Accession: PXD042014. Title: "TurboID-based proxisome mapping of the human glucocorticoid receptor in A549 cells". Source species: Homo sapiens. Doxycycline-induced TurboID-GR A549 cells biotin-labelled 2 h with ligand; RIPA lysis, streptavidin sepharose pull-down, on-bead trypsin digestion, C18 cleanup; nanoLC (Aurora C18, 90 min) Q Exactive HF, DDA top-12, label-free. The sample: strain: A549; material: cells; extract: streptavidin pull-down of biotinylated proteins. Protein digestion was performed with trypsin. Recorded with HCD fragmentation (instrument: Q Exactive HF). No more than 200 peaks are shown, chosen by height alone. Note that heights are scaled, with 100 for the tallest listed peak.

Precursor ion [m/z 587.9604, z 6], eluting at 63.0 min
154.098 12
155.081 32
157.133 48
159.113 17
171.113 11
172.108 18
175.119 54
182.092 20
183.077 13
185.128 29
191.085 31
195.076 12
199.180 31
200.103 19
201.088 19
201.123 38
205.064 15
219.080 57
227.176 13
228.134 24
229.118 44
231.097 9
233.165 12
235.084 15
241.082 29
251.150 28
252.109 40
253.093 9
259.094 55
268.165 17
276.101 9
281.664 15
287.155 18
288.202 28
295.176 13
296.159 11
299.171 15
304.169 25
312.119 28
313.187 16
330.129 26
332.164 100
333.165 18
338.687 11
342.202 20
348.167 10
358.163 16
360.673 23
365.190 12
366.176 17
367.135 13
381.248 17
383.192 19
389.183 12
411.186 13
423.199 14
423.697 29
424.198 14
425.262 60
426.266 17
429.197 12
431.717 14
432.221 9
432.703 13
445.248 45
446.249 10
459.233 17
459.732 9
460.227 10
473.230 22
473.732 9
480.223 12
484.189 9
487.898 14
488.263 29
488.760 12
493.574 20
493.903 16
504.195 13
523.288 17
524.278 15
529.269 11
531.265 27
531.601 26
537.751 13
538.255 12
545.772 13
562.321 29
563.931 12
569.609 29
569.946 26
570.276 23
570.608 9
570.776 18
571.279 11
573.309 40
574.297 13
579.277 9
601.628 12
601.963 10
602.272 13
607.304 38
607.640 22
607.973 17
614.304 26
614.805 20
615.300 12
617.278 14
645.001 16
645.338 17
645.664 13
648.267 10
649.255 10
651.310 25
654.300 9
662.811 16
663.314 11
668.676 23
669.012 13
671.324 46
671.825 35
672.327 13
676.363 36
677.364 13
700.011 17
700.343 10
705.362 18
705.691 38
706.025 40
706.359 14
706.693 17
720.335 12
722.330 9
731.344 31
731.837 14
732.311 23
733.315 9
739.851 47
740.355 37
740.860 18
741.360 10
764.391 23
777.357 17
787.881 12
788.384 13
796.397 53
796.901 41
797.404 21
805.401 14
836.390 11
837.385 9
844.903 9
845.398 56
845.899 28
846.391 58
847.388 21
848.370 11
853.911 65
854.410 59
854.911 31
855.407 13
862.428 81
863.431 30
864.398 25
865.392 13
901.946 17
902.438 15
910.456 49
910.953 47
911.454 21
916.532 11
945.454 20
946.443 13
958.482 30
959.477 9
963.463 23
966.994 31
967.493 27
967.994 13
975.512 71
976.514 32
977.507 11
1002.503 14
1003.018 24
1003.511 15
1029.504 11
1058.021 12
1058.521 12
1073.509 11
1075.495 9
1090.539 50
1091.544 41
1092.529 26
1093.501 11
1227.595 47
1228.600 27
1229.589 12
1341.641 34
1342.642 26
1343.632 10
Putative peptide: M(ox)ALIQM(ox)GSVEEAVQALIDLHNHDLGENHHLR
Conf.: 0.99
Modified residues: oxidation on M1 and oxidation on M6
Calculated mass: 3521.7144 Da
Mass error: +1.2 ppm
Backbone bonds with an ion: 25 of 30
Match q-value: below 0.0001
Order taken from the database: M1-A2, E10-Q14
Peak assignments: 175.119 = y_1 | 288.202 = y_2 | 425.262 = y_3 | 562.321 = y_4 | 281.664 = y_4++ | 676.363 = y_5 | 338.687 = y_5++ | 805.401 = y_6 | 862.428 = y_7 | 431.717 = y_7++ | 975.512 = y_8 | 488.263 = y_8++ | 1090.539 = y_9 | 545.772 = y_9++ | 1227.595 = y_10 | 614.304 = y_10++ | 1341.641 = y_11 | 671.324 = y_11++ | 739.851 = y_12++ | 493.574 = y_12+++ | 796.397 = y_13++ | 531.265 = y_13+++ | 853.911 = y_14++ | 569.609 = y_14+++ | 910.456 = y_15++ | 607.304 = y_15+++ | 966.994 = y_16++ | 645.001 = y_16+++ | 1002.503 = y_17++ | 668.676 = y_17+++ | 219.080 = b_2 | 332.164 = b_3 | 445.248 = b_4 | 573.309 = b_5 | 720.335 = b_6 | 777.357 = b_7 | 864.398 = b_8 | 963.463 = b_9 | 845.398 = y_7-NH3 | 423.199 = y_7-NH3++ | 958.482 = y_8-NH3 | 1073.509 = y_9-NH3 | 662.811 = y_11-NH3++ | 731.344 = y_12-NH3++ | 787.881 = y_13-NH3++ | 844.903 = y_14-H2O++ | 901.946 = y_15-NH3++ | 1058.021 = y_18-NH3++ | 155.081 = b_2-CH4SO | 268.165 = b_3-CH4SO | 381.248 = b_4-CH4SO | 846.391 = b_8-H2O | 945.454 = b_9-H2O | 946.443 = b_9-NH3 | 191.085 = a_2 | 304.169 = a_3 | 157.133 = internal-AL-CO | 171.113 = internal-AV | 172.108 = internal-QA-CO | 183.077 = internal-EA-H2O | 185.128 = internal-AL | 199.180 = internal-LI-CO | 200.103 = internal-QA | 201.088 = internal-EA | 201.123 = internal-VE-CO | 205.064 = internal-M(ox)G | 227.176 = internal-LI | 228.134 = internal-VQ | 229.118 = internal-VE | 231.097 = internal-EE-CO | 241.082 = internal-EE-H2O | 251.150 = internal-LH | 252.109 = internal-HN | 253.093 = internal-HD | 259.094 = internal-EE | 276.101 = internal-QM(ox) | 299.171 = internal-AVQ | 312.119 = internal-EEA-H2O | 313.187 = internal-QAL | 330.129 = internal-EEA | 342.202 = internal-LID | 358.163 = internal-VEE | 366.176 = internal-DLH | 367.135 = internal-NHD | 389.183 = internal-IQM(ox) | 429.197 = internal-VEEA | 480.223 = internal-DLHN | 504.195 = internal-HNHD | 333.165 = b_3 13C | 426.266 = y_3 13C | 432.221 = y_7++ 13C | 446.249 = b_4 13C | 488.760 = y_8++ 13C | 531.601 = y_13+++ 13C | 569.946 = y_14+++ 13C | 570.276 = y_14+++ 13C2 | 570.608 = y_14+++ 13C3 | 607.640 = y_15+++ 13C | 607.973 = y_15+++ 13C2 | 614.805 = y_10++ 13C | 645.338 = y_16+++ 13C | 663.314 = y_11-NH3++ 13C | 669.012 = y_17+++ 13C | 671.825 = y_11++ 13C | 672.327 = y_11++ 13C2 | 677.364 = y_5 13C | 740.355 = y_12++ 13C | 740.860 = y_12++ 13C2 | 741.360 = y_12++ 13C3 | 788.384 = y_13-NH3++ 13C | 796.901 = y_13++ 13C | 797.404 = y_13++ 13C2 | 847.388 = b_8-H2O 13C | 854.410 = y_14++ 13C | 854.911 = y_14++ 13C2 | 855.407 = y_14++ 13C3 | 863.431 = y_7 13C | 910.953 = y_15++ 13C | 911.454 = y_15++ 13C2 | 959.477 = y_8-NH3 13C | 967.493 = y_16++ 13C | 967.994 = y_16++ 13C2 | 976.514 = y_8 13C | 1058.521 = y_18-NH3++ 13C | 1091.544 = y_9 13C | 1228.600 = y_10 13C | 1342.642 = y_11 13C